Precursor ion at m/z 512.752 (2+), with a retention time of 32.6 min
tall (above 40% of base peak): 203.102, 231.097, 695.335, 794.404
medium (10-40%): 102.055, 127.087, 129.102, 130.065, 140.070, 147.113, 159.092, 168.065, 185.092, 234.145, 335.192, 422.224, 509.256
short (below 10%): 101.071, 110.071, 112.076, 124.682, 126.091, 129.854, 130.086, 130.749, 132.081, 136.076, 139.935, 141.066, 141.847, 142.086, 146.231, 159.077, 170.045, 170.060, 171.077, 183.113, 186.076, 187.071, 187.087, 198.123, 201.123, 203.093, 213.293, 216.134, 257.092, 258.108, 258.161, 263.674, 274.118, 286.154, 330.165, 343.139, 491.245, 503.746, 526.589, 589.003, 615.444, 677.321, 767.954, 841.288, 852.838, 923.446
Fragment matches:
y1 +K: 147.113
y2 +S: 234.145
y3 +T: 335.192
y4 +S: 422.224
y5 +S: 509.256
y6 +W: 695.335
y7 +V: 794.404
y8 +E: 923.446
b2 +TE: 231.097
b3 +V: 330.165
y1-H2O: 129.102
y1-NH3: 130.086
y2-H2O: 216.134
y5-H2O: 491.245
y6-H2O: 677.321
a2: 203.102
precursor-H2O++: 503.746
internal VW-CO: 258.161
internal WS: 274.118
internal VW: 286.154
Imm-E: 102.055
Imm-W: 159.092
Top candidate: TEVWSSTSK (firm, 99%)
Mods: none; Monoisotopic mass: 1023.4873 Da; Matched intensity: 74%; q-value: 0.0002; Measured neutral mass: 1023.489 Da; Residues the ladder does not order: none

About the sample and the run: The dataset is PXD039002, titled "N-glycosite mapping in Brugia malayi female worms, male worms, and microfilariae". Sample origin: Brugia malayi. Conditions of this sample: material: whole worms; time: adult female; treatment: PNGase F deglycosylation in 18O water; extract: total tryptic peptides (no enrichment). The protease here was trypsin. The instrument in this experiment was Q Exactive; ions were fragmented by HCD.